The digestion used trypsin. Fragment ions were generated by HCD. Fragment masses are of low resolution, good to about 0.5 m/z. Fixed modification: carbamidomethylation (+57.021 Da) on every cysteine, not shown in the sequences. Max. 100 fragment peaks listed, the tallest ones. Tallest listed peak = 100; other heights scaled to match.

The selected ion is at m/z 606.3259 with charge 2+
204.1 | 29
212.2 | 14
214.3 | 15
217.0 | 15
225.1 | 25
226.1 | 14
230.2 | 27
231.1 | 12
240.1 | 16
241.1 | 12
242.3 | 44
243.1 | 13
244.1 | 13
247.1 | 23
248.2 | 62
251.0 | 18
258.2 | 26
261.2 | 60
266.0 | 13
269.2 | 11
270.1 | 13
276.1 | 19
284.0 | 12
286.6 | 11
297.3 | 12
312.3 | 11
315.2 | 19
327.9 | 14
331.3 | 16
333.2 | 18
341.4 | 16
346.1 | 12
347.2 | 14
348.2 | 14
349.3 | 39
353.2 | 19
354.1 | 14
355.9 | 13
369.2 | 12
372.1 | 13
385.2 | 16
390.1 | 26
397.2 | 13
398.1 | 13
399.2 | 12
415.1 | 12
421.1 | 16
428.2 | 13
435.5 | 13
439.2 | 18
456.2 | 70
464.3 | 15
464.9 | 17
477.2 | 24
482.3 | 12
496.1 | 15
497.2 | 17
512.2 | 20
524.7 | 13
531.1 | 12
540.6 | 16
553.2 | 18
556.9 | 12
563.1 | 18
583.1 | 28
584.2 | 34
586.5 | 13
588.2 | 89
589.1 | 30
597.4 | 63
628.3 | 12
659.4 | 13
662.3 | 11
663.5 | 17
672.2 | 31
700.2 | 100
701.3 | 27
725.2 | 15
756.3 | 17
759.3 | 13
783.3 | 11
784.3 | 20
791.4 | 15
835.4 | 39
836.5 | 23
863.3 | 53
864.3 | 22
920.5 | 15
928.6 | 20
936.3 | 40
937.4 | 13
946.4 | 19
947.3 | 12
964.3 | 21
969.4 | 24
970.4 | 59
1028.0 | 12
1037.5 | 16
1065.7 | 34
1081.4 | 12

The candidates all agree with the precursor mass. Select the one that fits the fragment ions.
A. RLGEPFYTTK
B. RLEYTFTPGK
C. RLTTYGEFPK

Select A (RLGEPFYTTK).

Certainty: high
Peak labels: a2 242.3 | y2 248.2 | b2 270.1 | y3 349.3 | a4 428.2 | b4-17 439.2 | b4 456.2 | y4 512.2 | b5 553.2 | prec-18^2+ 597.4 | y5 659.4 | b6 700.2 | b6 13C 701.3 | y6 756.3 | b7 863.3 | b7 13C 864.3 | b8-18 946.4 | b8-18 13C 947.3 | b9 1065.7